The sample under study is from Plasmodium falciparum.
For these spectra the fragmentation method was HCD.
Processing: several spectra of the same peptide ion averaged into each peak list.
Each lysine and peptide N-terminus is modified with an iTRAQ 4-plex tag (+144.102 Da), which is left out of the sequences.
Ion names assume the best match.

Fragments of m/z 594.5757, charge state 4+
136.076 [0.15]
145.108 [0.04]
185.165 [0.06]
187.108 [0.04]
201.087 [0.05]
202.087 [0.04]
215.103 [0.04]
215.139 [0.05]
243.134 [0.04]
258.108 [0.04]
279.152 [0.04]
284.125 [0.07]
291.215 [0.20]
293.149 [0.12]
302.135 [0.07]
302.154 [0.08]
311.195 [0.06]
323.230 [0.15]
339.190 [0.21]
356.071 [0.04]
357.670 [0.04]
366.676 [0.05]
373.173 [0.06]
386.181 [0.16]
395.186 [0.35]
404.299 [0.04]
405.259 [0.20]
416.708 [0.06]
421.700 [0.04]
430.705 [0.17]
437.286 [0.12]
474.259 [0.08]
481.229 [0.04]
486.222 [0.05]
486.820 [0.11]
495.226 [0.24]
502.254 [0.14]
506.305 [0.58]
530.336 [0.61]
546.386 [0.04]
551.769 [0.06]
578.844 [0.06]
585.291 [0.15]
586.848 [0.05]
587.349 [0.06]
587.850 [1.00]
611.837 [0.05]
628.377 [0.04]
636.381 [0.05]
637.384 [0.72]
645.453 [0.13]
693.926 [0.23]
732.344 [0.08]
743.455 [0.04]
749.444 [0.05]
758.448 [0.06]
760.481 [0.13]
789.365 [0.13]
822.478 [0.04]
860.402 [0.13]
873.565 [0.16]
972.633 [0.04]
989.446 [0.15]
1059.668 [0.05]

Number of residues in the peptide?
The peptide is 19 residues long.

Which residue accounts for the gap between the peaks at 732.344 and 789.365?
They sit 57.021 apart, and that matches glycine (G) (residue mass 57.021).

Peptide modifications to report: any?
The answer is no.

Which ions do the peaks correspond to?
| m/z | ion |
|---|---|
| 291.215 | y1 |
| 546.386 | y3 |
| 645.453 | y4 |
| 323.230 | y4++ |
| 760.481 | y5 |
| 873.565 | y6 |
| 437.286 | y6++ |
| 972.633 | y7 |
| 486.820 | y7++ |
| 1059.668 | y8 |
| 530.336 | y8++ |
| 587.850 | y9++ |
| 637.384 | y10++ |
| 693.926 | y11++ |
| 758.448 | y12++ |
| 822.478 | y14++ |
| 339.190 | b2 |
| 502.254 | b3 |
| 302.154 | b4++ |
| 732.344 | b5 |
| 366.676 | b5++ |
| 789.365 | b6 |
| 395.186 | b6++ |
| 860.402 | b7 |
| 430.705 | b7++ |
| 989.446 | b8 |
| 495.226 | b8++ |
| 551.769 | b9++ |
| 743.455 | y5-NH3 |
| 578.844 | y9-H2O++ |
| 628.377 | y10-H2O++ |
| 749.444 | y12-H2O++ |
| 585.291 | b4-H2O |
| 293.149 | b4-H2O++ |
| 357.670 | b5-H2O++ |
| 386.181 | b6-H2O++ |
| 421.700 | b7-H2O++ |
| 486.222 | b8-H2O++ |
| 311.195 | a2 |
| 474.259 | a3 |
| 187.108 | int(SV) |
| 201.087 | int(AE) |
| 215.103 | int(VD) |
| 215.139 | int(EL-CO) |
| 243.134 | int(EL) |
| 258.108 | int(EGA) |
| 284.125 | int(VDS-H2O) |
| 302.135 | int(VDS) |
| 136.076 | imm. Y |
| 145.108 | tag ion |

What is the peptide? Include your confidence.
{"GHYTEGAELVDSVLDVVRK": "99%"}

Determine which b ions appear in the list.
b2, b3, b4, b5, b6, b7, b8 and b9.

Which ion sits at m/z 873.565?
m/z 873.565: y6, the last 6 residues (LDVVRK), charge 1+.